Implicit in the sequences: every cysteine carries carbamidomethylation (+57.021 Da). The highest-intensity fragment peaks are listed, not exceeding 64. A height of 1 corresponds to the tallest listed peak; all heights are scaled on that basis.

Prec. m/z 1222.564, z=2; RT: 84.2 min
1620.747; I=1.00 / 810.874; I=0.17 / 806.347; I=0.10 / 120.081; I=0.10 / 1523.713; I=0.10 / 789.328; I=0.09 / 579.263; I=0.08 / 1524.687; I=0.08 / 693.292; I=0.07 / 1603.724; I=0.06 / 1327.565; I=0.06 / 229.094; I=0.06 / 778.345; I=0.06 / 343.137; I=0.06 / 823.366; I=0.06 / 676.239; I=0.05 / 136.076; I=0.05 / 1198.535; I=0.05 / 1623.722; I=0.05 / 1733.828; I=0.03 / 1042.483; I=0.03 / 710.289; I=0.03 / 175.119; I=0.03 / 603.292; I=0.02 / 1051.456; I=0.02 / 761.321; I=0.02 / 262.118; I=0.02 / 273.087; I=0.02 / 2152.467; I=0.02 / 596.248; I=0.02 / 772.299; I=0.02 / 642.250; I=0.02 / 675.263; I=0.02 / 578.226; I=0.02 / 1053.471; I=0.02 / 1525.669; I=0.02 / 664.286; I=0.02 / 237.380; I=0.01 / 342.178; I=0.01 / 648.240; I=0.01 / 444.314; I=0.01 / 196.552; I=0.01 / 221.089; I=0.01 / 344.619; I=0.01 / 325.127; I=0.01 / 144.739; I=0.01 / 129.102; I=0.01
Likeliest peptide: GYFNNNIPPVEFTQENPFCR via the M+1 peak
P(correct): 90%
Not ruled out: n/a
Formula: C110H155N29O33S; Calculated mass: 2442.1063 Da; From protein: Nucleoporin p54 (NUP54, Q7Z3B4); Protein positions: 153-172; Species: Homo sapiens; Measured neutral mass: 2443.113 Da (M+1 peak); Stretches of unproven order: G1-Y2, F3-N5, P9-V10, T13-N16, P17-C19
Explained peaks: 1620.747 y13 | 810.874 y13^2 | 806.347 b7-NH3 | 120.081 Imm-F | 1523.713 y12 | 579.263 y4 | 1603.724 b14-H2O | 1327.565 y10 | 229.094 internal-NN | 343.137 internal-NNN | 823.366 b7 | 136.076 Imm-Y | 1198.535 y9 | 1733.828 y14 | 710.289 b6 | 175.119 y1 | 1051.456 y8 | 262.118 internal-FN | 596.248 b5 | 578.226 b5-H2O | 664.286 y10^2 | 342.178 internal-NNI | 221.089 b2

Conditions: The analysed material came from Homo sapiens. Cleavage enzyme: trypsin. The technique used to fragment the peptides was HCD.